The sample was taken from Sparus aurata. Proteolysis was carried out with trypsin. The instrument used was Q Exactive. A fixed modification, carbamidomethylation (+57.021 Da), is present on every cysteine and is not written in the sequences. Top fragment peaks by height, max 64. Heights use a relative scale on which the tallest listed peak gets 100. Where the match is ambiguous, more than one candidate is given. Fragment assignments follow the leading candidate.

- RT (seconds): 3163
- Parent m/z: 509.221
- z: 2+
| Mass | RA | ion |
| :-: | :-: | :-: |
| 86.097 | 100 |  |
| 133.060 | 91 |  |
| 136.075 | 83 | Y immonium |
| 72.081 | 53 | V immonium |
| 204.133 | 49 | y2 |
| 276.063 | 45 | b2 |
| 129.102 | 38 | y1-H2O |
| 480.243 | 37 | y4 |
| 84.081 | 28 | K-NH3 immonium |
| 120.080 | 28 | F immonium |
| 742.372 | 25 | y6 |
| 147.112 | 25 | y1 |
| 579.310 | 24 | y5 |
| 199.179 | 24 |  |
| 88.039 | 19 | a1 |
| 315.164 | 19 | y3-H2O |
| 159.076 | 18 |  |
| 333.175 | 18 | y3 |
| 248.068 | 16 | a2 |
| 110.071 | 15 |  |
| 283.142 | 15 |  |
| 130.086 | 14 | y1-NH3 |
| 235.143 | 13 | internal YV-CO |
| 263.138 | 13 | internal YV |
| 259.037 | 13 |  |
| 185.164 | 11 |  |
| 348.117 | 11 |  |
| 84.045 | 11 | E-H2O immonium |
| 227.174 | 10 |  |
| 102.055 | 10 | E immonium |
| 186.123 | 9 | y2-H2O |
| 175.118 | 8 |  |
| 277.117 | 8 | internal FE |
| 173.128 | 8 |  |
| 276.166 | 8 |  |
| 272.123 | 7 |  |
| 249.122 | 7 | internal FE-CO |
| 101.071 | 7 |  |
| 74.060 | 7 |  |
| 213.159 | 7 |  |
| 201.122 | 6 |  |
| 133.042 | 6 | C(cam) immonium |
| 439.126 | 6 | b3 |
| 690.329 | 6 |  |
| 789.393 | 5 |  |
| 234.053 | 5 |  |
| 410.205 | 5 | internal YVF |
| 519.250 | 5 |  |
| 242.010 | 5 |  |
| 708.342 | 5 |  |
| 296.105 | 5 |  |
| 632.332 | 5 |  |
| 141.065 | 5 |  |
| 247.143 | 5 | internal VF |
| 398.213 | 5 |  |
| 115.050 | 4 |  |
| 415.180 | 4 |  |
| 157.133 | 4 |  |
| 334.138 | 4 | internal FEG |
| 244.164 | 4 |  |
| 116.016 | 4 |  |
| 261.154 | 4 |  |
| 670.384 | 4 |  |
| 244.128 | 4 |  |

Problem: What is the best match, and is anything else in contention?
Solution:
1) DCYVFEGK, 0.99